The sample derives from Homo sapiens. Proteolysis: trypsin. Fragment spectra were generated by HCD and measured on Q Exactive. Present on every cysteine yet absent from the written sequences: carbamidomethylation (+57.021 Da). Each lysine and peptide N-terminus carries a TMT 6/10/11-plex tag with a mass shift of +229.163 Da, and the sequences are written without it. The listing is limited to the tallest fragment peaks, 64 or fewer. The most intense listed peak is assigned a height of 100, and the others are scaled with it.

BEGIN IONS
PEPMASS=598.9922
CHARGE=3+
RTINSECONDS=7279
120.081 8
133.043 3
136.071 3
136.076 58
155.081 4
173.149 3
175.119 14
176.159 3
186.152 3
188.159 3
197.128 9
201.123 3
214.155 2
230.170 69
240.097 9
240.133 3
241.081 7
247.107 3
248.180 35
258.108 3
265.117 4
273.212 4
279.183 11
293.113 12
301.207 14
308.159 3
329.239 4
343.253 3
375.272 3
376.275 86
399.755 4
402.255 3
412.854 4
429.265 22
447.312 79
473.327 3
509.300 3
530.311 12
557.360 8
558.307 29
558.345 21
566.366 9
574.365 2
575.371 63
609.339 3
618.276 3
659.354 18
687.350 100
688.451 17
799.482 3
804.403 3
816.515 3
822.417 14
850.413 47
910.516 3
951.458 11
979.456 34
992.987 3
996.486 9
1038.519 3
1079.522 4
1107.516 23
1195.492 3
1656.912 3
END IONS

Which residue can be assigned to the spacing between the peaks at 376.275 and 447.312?
The match is alanine (A): gap 71.037, residue mass 71.037.

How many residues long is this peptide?
A total of 11 residues.

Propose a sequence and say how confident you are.
AQEEYEQIQAK (confidence 99%)

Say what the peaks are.
376.28 (y1) | 447.31 (y2) | 575.37 (y3) | 688.45 (y4) | 816.52 (y5) | 301.21 (b1) | 429.27 (b2) | 558.31 (b3) | 687.35 (b4) | 850.41 (b5) | 979.46 (b6) | 1107.52 (b7) | 557.36 (y3-H2O) | 558.35 (y3-NH3) | 799.48 (y5-NH3) | 273.21 (a1) | 530.31 (a3) | 659.35 (a4) | 822.42 (a5) | 951.46 (a6) | 1079.52 (a7) | 240.10 (int(QE-H2O)) | 258.11 (int(QE)) | 265.12 (int(EY-CO)) | 293.11 (int(EY)) | 136.08 (imm. Y) | 230.17 (intact tag)

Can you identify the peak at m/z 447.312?
The ion y2 gives the peak at m/z 447.312; it corresponds to the last 2 residues (AK), charge 1+.

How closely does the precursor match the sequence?
The theoretical value, m/z 598.9928, yields a relative error of -1.0 ppm.